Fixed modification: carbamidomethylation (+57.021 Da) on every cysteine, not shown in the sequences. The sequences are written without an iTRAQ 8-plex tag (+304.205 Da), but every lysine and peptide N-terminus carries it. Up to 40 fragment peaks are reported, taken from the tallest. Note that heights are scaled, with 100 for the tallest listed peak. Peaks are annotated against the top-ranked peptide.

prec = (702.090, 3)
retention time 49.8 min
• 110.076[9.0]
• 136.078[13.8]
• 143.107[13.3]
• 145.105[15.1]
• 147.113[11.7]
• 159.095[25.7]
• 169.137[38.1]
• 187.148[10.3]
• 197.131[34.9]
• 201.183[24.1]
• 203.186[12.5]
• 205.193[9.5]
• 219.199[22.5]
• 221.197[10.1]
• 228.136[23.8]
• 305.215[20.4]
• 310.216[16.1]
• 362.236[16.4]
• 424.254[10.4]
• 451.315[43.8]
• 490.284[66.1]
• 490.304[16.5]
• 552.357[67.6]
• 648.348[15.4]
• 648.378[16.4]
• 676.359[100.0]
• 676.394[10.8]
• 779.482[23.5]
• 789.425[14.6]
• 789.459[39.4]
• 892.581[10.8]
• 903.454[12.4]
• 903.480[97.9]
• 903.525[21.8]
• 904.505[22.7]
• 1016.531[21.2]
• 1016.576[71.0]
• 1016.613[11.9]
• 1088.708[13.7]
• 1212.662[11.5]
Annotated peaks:
m/z 451.315: y1 +K
m/z 552.357: y2 +T
m/z 779.482: y4 +NL
m/z 892.581: y5 +L
m/z 1088.708: y7 +PV
m/z 362.236: b1 +G
m/z 490.284: b2 +Q
m/z 676.359: b3 +W
m/z 789.459: b4 +I
m/z 903.480: b5 +N
m/z 1016.576: b6 +L
m/z 648.378: a3
m/z 424.254: internal NLPV
Top candidate: GQWINLPVLNLTK (high, 99%)
Theoretical neutral mass: 2103.2666 Da
Explained intensity: 55%
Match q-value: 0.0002
Source protein: Aladin seven-bladed propeller domain-containing protein (AAAS, A0ABI7Z996)
Residues: 40-52
Observed mass: 2103.248 Da
Order not shown by the fragments: P7-V8, N10-L11

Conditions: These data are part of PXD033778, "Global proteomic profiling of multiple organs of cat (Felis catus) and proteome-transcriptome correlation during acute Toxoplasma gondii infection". The sample comes from Felis catus. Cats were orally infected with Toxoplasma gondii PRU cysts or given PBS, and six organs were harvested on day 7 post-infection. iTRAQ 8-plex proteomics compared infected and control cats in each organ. Conditions of this sample: time: 7 days post-infection. Proteins were subjected to digestion with trypsin. The data come from TripleTOF 5600.